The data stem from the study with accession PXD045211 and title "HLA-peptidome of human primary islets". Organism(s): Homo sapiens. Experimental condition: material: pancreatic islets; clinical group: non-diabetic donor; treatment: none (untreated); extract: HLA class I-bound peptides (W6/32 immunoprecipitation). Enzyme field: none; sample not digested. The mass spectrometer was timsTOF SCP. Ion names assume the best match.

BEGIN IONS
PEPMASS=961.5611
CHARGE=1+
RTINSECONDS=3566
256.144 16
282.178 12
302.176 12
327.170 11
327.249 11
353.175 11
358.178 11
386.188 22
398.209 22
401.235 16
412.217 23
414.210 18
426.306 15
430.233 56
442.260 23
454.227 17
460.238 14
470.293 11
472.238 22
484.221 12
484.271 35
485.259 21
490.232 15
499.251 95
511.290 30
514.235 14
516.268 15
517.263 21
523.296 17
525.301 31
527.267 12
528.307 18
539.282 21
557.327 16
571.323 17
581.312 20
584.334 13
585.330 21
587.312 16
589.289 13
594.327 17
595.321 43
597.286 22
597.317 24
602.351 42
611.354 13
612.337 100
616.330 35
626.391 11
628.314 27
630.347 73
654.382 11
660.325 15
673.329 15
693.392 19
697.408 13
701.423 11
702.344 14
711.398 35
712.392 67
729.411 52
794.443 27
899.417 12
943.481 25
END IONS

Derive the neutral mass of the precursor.
A neutral mass of 960.554 Da follows from (m/z − 1.00728) × 1.

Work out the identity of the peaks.
430.233 b4, 517.263 b5 +S, 630.347 b6 +L, 729.411 b7 +V, 412.217 b4-H2O, 499.251 b5-H2O, 612.337 b6-H2O, 711.398 b7-H2O, 712.392 b7-NH3, 602.351 a6, 701.423 a7, 302.176 internal ITS, 401.235 internal TSLV

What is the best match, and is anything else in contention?
  SQITSLVTL | firm, 99%

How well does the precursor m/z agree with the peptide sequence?
+4.8 ppm, based on a calculated m/z of 961.5564.